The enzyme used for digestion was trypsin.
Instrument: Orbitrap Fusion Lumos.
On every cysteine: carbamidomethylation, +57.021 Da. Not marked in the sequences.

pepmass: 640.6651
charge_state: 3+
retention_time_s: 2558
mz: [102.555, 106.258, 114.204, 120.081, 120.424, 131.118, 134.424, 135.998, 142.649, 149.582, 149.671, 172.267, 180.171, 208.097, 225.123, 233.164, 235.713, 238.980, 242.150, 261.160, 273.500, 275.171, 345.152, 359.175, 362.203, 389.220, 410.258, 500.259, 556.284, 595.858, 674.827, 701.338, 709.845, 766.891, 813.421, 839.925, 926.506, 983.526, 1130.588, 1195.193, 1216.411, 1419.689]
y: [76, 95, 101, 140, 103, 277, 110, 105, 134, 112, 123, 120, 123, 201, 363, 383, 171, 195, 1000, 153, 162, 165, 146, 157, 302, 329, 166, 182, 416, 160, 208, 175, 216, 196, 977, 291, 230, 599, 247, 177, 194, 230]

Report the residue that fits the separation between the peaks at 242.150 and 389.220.
Observed 147.070, residue mass 147.068, matched to phenylalanine (F).

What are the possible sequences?
LQFLAGCFGLGTVGHTGGK [99%]

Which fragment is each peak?
F immonium (120.08), b2-NH3 (225.12), internal FL-CO (233.16), b2 (242.15), internal FL (261.16), y4 (362.20), b3 (389.22), y6 (556.28), y15-NH3²⁺ (701.34), y15²⁺ (709.85), y9 (813.42), y17²⁺ (839.93), y10 (926.51), y11 (983.53), y12 (1130.59)

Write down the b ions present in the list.
b2 and b3.